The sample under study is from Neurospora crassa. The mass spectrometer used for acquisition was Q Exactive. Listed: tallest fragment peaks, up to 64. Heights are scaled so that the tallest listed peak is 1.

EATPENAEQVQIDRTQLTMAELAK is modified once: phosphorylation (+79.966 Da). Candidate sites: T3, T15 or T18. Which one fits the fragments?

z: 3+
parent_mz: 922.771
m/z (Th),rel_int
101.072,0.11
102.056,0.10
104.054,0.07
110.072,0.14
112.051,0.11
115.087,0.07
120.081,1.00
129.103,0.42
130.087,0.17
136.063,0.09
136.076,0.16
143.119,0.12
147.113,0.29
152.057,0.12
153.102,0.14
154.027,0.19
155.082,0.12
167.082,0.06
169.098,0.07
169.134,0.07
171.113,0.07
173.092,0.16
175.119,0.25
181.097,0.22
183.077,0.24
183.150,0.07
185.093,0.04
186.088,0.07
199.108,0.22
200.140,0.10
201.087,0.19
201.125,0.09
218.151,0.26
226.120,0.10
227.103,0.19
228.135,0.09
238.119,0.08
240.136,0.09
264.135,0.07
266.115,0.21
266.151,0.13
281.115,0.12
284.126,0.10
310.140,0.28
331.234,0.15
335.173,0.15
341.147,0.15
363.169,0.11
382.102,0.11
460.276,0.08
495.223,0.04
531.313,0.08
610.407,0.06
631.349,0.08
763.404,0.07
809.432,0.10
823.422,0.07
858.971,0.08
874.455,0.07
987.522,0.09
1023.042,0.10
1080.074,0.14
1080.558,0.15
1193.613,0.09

Localization to T3 is in line with b3 at 382.102, y14^2 at 809.432 and y19^2 at 1080.074; localization to T15 is not. Looking at b3 at 382.102, y14^2 at 809.432 and y19^2 at 1080.074, the match is with T3, not with T18. Assigned site T3: EAT(ph)PENAEQVQIDRTQLTMAELAK.

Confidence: 0.99
Matched peaks:
imm Q 101.07
a1 102.06
imm M 104.05
y1-H2O 129.10
y1-NH3 130.09
y1 147.11
a2 173.09
b2-H2O 183.08
y2-H2O 200.14
b2 201.09
y2-NH3 201.13
y2 218.15
b3-H3PO4 284.13
y3 331.23
internal-PEN 341.15
b3 382.10
y4 460.28
y5 531.31
y11^2 631.35
y7 763.40
y14^2 809.43
y15^2 858.97
y17^2 987.52
y18^2 1023.04
y19^2 1080.07
y19^2 isotope 1080.56